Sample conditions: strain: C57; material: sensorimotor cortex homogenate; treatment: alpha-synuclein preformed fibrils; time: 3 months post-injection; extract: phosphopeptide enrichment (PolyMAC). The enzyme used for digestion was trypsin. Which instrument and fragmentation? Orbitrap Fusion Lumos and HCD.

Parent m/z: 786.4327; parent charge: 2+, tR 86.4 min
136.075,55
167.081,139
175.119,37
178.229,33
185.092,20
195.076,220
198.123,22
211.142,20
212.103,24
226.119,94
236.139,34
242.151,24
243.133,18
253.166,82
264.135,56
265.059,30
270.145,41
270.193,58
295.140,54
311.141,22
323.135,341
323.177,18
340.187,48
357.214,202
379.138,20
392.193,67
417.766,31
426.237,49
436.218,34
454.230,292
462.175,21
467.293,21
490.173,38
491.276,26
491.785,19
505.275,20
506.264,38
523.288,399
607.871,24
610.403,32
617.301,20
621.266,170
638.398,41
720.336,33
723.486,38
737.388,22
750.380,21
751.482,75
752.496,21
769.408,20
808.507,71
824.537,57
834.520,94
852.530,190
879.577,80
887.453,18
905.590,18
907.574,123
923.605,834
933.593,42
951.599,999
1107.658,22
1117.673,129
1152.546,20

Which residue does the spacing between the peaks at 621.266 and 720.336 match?
The gap amounts to 99.070; the matching residue is valine (V) at residue mass 99.068.

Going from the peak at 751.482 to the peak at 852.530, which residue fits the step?
Difference 101.048, in line with threonine (T) (residue mass 101.048).

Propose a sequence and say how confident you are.
IRPTGLLTVPS[Phospho]PQI (prob. 99%)

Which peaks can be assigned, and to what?
198.12 is int. PQ-28 | 226.12 is int. PQ | 242.15 is y2-18 | 243.13 is y2-17 | 253.17 is b2-17 | 265.06 is int. PS[Phospho] | 270.19 is b2 | 340.19 is y3-17 | 357.21 is y3 | 417.77 is b8-18^2 | 426.24 is y4-98 | 467.29 is b9-18^2 | 490.17 is int. PS[Phospho]PQ | 523.29 is y5-98 | 607.87 is b12-98^2 | 610.40 is a6 | 621.27 is y5 | 638.40 is b6 | 720.34 is y6 | 723.49 is a7 | 751.48 is b7 | 824.54 is a8 | 834.52 is b8-18 | 852.53 is b8 | 923.61 is a9 | 933.59 is b9-18 | 951.60 is b9 | 1117.67 is b11-98

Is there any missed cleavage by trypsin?
Zero missed sites.

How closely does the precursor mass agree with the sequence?
The mass error is +1.6 ppm, as the calculated m/z is 786.4315.

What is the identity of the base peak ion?
The ion at m/z 951.599 is b9, corresponding to the first 9 residues (IRPTGLLTV), charge 1+.